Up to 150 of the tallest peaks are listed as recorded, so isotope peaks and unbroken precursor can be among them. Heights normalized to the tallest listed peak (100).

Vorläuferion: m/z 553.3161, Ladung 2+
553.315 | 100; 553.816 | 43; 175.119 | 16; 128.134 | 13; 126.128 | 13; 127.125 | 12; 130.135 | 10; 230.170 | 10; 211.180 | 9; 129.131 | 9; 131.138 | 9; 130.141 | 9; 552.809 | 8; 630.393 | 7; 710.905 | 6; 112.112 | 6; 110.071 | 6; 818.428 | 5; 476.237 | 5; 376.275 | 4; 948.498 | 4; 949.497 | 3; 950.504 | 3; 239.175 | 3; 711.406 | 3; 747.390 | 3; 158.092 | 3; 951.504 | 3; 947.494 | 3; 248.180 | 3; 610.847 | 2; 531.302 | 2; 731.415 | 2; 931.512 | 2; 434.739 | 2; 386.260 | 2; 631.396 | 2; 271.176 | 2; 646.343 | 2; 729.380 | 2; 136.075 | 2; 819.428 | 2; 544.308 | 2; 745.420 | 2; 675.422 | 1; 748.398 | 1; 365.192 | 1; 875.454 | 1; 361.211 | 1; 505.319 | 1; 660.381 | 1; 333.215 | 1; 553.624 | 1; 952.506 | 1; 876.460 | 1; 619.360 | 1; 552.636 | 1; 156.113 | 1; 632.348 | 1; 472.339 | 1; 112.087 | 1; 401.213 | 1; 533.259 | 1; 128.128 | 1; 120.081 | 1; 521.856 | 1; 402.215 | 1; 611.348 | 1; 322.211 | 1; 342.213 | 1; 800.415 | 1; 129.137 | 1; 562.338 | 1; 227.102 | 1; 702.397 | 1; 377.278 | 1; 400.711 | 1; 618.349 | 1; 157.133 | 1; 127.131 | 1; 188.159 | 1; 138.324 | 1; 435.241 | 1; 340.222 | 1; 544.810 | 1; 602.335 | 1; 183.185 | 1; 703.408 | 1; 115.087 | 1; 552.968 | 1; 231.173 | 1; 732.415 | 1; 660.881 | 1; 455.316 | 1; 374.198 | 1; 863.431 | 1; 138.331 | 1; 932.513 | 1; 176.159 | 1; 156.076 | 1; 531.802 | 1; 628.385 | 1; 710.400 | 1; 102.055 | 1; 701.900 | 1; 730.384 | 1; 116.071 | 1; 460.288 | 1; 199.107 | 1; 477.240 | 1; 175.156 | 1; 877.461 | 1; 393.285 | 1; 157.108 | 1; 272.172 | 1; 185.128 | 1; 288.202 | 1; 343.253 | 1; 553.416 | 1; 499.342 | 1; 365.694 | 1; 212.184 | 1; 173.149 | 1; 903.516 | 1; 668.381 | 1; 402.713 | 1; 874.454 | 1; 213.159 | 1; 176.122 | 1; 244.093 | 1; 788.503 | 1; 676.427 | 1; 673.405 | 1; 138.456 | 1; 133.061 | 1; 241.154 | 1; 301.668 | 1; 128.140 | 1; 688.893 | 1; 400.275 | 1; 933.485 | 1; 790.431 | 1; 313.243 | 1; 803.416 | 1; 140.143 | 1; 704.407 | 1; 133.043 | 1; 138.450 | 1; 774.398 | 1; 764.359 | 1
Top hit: [TMT6plex]-MDGLTALR [0.99]
Modifications: a TMT 6/10/11-plex tag on the N-terminus
Chemical formula: C44[13C]4H85N12[15N]O14S
Monoisotopic mass: 1104.6164 Da
Backbone bonds with an ion: 7 of 7
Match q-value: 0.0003
Source protein: Protein-glutamate methylesterase/protein-glutamine glutaminase (cheB, A0A6P1ZIT9)
Taxon: Oceanidesulfovibrio marinus
Neutral mass: 1104.618 Da
Stretches of unproven order: none
Annotation:
112.087: R-NH3 immonium
126.128: tag reporter
127.125: tag reporter
127.131: tag reporter
128.128: tag reporter
128.134: tag reporter
128.140: tag reporter
129.131: tag reporter
129.137: tag reporter
130.135: tag reporter
130.141: tag reporter
131.138: tag reporter
157.108: y1-H2O
158.092: y1-NH3
175.119: y1
176.122: y1 iso1
230.170: cleaved tag
231.173: cleaved tag iso1
271.176: y2-NH3
288.202: y2
333.215: a1
342.213: y3-NH3
361.211: b1
460.288: y4
476.237: b2
477.240: b2 iso1
533.259: b3
544.308: p-H2O++
544.810: p-H2O++ iso1
553.315: p++
553.816: p++ iso1
618.349: a4
630.393: y6
631.396: y6 iso1
646.343: b4
729.380: b5-H2O
730.384: b5-H2O iso1
745.420: y7
747.390: b5
748.398: b5 iso1
790.431: a6
800.415: b6-H2O
818.428: b6
819.428: b6 iso1
903.516: a7
931.512: b7
932.513: b7 iso1

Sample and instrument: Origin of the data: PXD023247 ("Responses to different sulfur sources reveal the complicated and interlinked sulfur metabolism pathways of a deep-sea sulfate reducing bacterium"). This sample is of Oceanidesulfovibrio marinus origin. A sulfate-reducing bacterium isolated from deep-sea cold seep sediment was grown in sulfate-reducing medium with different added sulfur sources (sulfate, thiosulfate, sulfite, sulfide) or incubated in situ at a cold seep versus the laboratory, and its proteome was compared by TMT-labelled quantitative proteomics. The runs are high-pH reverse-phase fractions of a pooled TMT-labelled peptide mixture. The sample: run type: fraction series; strain: CS1; material: cells. Protein digestion was performed with trypsin. Fragmentation by HCD; spectra measured on Q Exactive Plus.